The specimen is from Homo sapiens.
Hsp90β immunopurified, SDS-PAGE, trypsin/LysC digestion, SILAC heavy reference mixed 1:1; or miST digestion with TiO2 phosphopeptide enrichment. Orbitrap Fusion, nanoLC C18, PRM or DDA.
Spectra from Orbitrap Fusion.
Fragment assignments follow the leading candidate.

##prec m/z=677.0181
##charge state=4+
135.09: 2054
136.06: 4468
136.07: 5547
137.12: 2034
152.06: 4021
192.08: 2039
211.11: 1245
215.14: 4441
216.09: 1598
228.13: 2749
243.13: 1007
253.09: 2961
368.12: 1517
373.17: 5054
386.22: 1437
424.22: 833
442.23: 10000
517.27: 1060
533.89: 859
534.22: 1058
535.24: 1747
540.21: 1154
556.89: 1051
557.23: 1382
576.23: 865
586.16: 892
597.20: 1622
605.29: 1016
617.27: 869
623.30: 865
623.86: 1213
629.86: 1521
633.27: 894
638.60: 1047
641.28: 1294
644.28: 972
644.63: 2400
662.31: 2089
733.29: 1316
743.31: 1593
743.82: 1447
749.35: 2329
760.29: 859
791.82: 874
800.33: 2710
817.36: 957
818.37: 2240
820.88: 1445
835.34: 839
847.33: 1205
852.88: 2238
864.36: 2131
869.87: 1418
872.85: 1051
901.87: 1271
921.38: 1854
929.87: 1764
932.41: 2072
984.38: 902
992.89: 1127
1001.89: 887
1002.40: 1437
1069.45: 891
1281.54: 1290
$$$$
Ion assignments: 136.07 = immonium Y, 253.09 = b2, 368.12 = b3, 442.23 = y4-H3PO4, 533.89 = b13^3, 534.22 = b13^3 M+1, 540.21 = y4, 605.29 = y5-H3PO4, 662.31 = y6-H3PO4, 733.29 = b6, 743.31 = b12^2, 743.82 = b12^2 M+1, 749.35 = y7-H3PO4, 760.29 = y6, 800.33 = b13^2, 847.33 = b7, 929.87 = b16^2, 984.38 = b8, 992.89 = b18-H2O^2, 1001.89 = b18^2, 1002.40 = b18^2 M+1
Peptide: DHDHLDNHRESENSGDSGYPS[+79.9663]EK (99%)
Monoisotopic mass: 2704.0423 Da | Share of listed intensity explained: 37% | Protein match: Eukaryotic elongation factor 2 kinase (EEF2K, O00418) | Species: Homo sapiens | Order not fixed by the main ion series: D1-H2, H4-D6, R9-E12, S14-D16, P20-K23